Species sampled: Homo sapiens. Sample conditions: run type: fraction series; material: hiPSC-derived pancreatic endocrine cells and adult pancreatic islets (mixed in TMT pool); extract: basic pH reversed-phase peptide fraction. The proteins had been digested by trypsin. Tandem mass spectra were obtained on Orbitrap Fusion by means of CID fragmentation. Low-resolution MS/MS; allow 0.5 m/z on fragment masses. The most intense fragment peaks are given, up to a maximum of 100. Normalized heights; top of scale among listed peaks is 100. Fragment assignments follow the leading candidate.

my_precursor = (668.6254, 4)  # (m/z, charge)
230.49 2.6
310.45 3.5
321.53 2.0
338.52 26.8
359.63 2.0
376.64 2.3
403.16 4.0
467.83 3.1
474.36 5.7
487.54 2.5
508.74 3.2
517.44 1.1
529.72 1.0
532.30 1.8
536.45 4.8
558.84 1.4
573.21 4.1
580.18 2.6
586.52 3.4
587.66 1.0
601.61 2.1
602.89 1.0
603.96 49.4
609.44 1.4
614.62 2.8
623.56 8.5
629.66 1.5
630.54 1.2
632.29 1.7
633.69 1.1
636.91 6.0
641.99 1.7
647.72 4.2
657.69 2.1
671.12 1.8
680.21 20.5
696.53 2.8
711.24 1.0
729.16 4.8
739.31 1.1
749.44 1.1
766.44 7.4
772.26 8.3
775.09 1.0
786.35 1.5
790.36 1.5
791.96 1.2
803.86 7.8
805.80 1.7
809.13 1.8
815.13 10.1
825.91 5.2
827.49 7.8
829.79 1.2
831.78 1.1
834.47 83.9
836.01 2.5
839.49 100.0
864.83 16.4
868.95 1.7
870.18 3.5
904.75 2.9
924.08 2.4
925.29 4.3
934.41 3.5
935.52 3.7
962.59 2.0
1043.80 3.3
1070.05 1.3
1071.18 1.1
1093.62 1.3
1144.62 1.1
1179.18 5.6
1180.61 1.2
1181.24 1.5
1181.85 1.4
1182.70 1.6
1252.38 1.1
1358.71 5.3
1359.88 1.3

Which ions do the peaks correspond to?
772.26 [y14^3], 935.52 [b6], 870.18 [b11^2], 934.41 [b12^2], 586.52 [b3], 1043.80 [y12^2], 904.75 [y10^2], 587.66 [b3 13C]

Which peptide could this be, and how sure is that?
[TMT6plex]-EQVYDAMGEK[TMT6plex]EEAK[TMT6plex]K[TMT6plex]
Confidence: 99%

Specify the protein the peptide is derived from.
Nuclear autoantigenic sperm protein (NASP, P49321), residues 145 to 159.

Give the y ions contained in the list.
y10, y12 and y14.